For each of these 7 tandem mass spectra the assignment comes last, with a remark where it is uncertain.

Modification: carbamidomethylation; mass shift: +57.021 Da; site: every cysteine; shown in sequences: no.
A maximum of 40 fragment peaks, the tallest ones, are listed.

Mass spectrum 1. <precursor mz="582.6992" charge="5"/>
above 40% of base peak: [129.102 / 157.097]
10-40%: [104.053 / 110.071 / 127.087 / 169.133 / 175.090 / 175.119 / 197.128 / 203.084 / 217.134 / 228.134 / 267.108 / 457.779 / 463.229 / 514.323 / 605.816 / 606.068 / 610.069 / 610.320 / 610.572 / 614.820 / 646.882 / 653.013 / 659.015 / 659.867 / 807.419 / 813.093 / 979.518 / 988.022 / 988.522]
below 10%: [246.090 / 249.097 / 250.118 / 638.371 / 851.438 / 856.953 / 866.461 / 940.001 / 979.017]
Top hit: GVAMNPVEHPFGGGNH(ox)QHIGKPSTIRR [very low]; GVAMNPVEHP(ox)FGGGNHQHIGKPSTIRR [very low]; GVAM(ox)NPVEHPFGGGNHQHIGKPSTIRR [very low]
The peaks do not settle the modification site.
Annotated peaks (first sequence):
m/z 104.053: immonium M
m/z 110.071: immonium H
m/z 129.102: a2+
m/z 157.097: b2+
m/z 169.133: internal PV-CO
m/z 175.090: internal AM-CO
m/z 175.119: y1+
m/z 197.128: internal PV
m/z 203.084: internal AM
m/z 228.134: b3+
m/z 246.090: internal MN
m/z 249.097: internal EH-H2O
m/z 267.108: internal EH
m/z 457.779: y8++
m/z 463.229: internal PVEH
m/z 514.323: y9++
m/z 638.371: y11-NH3++
m/z 646.882: y11++
m/z 659.015: y18+++
m/z 813.093: y22+++
m/z 856.953: y16-H2O++
m/z 979.017: y18-H2O++
m/z 979.518: y18-H2O++ iso1
m/z 988.022: y18++
m/z 988.522: y18++ iso1

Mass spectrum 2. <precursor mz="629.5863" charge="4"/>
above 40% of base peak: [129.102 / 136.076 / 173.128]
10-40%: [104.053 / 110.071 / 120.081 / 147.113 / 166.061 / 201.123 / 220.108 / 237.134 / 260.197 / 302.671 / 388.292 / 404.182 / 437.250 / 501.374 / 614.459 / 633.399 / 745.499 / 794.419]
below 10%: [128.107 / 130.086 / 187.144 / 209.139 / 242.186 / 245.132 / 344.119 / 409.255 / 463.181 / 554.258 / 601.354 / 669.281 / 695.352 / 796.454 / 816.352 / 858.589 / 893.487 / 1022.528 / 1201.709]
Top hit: SIVHPSYN(deam)SNTLNNDIMLIKLK [low]; SIVHPSYNSN(deam)TLNNDIMLIKLK [low]
The peaks do not settle the modification site.
Annotated peaks (first sequence):
m/z 104.053: immonium M
m/z 110.071: immonium H
m/z 129.102: y1-H2O+
m/z 130.086: y1-NH3+
m/z 136.076: immonium Y
m/z 147.113: y1+
m/z 173.128: a2+
m/z 201.123: b2+
m/z 209.139: internal VH-CO
m/z 237.134: internal VH
m/z 242.186: y2-H2O+
m/z 245.132: internal IM
m/z 260.197: y2+
m/z 344.119: internal NND
m/z 388.292: y3+
m/z 409.255: a4+
m/z 437.250: b4+
m/z 463.181: internal PSYN(deam)
m/z 501.374: y4+
m/z 601.354: y10++
m/z 614.459: y5+
m/z 745.499: y6+
m/z 858.589: y7+

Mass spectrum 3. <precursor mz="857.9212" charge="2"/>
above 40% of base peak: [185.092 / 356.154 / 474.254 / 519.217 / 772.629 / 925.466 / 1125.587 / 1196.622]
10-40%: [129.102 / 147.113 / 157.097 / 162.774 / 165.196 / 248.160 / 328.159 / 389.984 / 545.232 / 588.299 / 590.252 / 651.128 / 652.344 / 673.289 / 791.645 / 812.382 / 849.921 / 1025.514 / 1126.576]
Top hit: (+26)-ASGNYATVISHNPETK [fairly high]
Mass error: -2.5 ppm | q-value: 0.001 | Stretches of unproven order: A1-S2, G3-N4, T7-V8, S10-H11, P13-E14
Annotated peaks:
m/z 129.102: y1-H2O+
m/z 147.113: y1+
m/z 157.097: a2+
m/z 185.092: b2+
m/z 248.160: y2+
m/z 328.159: a4+
m/z 356.154: b4+
m/z 474.254: y4+
m/z 519.217: b5+
m/z 588.299: y5+
m/z 590.252: b6+
m/z 673.289: b7-H2O+
m/z 812.382: y7+
m/z 925.466: y8+
m/z 1125.587: y10+
m/z 1196.622: y11+

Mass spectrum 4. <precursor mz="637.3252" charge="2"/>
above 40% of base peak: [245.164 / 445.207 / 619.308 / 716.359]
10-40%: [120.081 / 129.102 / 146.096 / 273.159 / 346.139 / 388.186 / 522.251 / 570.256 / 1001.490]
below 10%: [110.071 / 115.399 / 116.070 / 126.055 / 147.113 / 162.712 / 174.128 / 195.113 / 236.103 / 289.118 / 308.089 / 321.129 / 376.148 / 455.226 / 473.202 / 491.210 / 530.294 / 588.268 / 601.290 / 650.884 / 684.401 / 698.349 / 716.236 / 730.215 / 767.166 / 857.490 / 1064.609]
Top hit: (+26)-VFDGIPPPYDK [fairly high]
Mass error: -2.5 ppm | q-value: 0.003 | Stretches of unproven order: V1-F2, P8-D10
Annotated peaks:
m/z 120.081: immonium F
m/z 129.102: y1-H2O+
m/z 147.113: y1+
m/z 195.113: internal PP
m/z 245.164: a2+
m/z 273.159: b2+
m/z 376.148: internal PYD
m/z 388.186: b3+
m/z 445.207: b4+
m/z 455.226: internal PPPY
m/z 473.202: internal PPYD
m/z 522.251: y4+
m/z 570.256: internal PPPYD
m/z 601.290: y5-H2O+
m/z 619.308: y5+
m/z 698.349: y6-H2O+
m/z 716.359: y6+
m/z 1001.490: y9+

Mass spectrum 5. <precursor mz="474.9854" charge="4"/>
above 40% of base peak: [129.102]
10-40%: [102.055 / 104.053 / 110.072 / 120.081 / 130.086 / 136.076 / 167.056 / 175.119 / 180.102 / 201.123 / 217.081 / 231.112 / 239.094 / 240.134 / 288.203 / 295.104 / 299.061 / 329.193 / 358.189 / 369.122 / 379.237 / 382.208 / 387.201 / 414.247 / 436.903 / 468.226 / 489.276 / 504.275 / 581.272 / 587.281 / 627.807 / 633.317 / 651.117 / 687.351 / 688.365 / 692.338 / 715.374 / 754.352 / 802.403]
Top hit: QFLSETEKMSPEDRAK picked at isotope +1 [fairly high]
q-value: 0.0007 | Stretches of unproven order: Q1-L3, S4-M9, P11-E12, D13-K16
Annotated peaks:
m/z 102.055: immonium E
m/z 104.053: immonium M
m/z 120.081: immonium F
m/z 129.102: y1-H2O+
m/z 130.086: y1-NH3+
m/z 201.123: y2-NH3+
m/z 358.189: y6++
m/z 489.276: y4+
m/z 587.281: b5-H2O+
m/z 715.374: y6+
m/z 754.352: y13++
m/z 802.403: y7+

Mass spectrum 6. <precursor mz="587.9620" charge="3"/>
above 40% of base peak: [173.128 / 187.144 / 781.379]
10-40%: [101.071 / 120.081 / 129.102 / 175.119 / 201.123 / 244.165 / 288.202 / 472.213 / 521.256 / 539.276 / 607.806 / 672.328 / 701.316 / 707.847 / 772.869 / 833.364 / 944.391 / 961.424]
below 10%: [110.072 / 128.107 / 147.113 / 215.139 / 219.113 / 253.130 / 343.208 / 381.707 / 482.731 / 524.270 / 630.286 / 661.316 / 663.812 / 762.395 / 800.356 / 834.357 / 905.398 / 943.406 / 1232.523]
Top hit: TVFAEHISDE(me)CKRR [very low]; TVFAEHISDECKR(me)R [very low]; TVFAEHISDECK(me)RR [very low]
The peaks do not settle the modification site.
Annotated peaks (first sequence):
m/z 110.072: immonium H
m/z 120.081: immonium F
m/z 173.128: a2+
m/z 175.119: y1+
m/z 201.123: b2+
m/z 219.113: internal FA
m/z 381.707: y5++
m/z 482.731: y7++
m/z 521.256: y12+++
m/z 539.276: y8++
m/z 607.806: y9++
m/z 663.812: y10-NH3++
m/z 672.328: y10++
m/z 707.847: y11++
m/z 772.869: y12-NH3++
m/z 781.379: y12++

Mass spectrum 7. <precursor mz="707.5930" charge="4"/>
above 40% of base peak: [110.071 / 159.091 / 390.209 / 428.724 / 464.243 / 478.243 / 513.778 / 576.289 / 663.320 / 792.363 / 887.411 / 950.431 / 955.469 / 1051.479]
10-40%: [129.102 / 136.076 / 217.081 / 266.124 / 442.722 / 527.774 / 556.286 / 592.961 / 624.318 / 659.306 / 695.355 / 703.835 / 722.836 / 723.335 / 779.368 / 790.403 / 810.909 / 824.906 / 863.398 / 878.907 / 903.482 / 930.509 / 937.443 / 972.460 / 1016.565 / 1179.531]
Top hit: KN(-nh3)NRQPYAVSELAGHQTSAESWGTGR [very low]; KNN(-nh3)RQPYAVSELAGHQTSAESWGTGR [very low]; KNNRQ(-nh3)PYAVSELAGHQTSAESWGTGR [very low]
The peaks do not settle the modification site.
Annotated peaks (first sequence):
m/z 110.071: immonium H
m/z 136.076: immonium Y
m/z 159.091: immonium W
m/z 217.081: internal SE
m/z 266.124: internal HQ
m/z 390.209: y4+
m/z 442.722: b7++
m/z 478.243: b8++
m/z 527.774: b9++
m/z 576.289: y5+
m/z 592.961: b16+++
m/z 624.318: b5+
m/z 663.320: y6+
m/z 722.836: y14++
m/z 723.335: y14++ iso1
m/z 779.368: y15++
m/z 792.363: y7+
m/z 824.906: b15++
m/z 863.398: y8+
m/z 878.907: y17-NH3++
m/z 887.411: y17++
m/z 950.431: y9+
m/z 955.469: b8+
m/z 972.460: y19++
m/z 1051.479: y10+
m/z 1179.531: y11+

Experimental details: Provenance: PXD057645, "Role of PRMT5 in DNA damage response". The sample was taken from Homo sapiens. Experimental condition: treatment: untreated. Proteolysis: trypsin. The peptide ions were fragmented by HCD; the mass spectrometer was Orbitrap Exploris 240.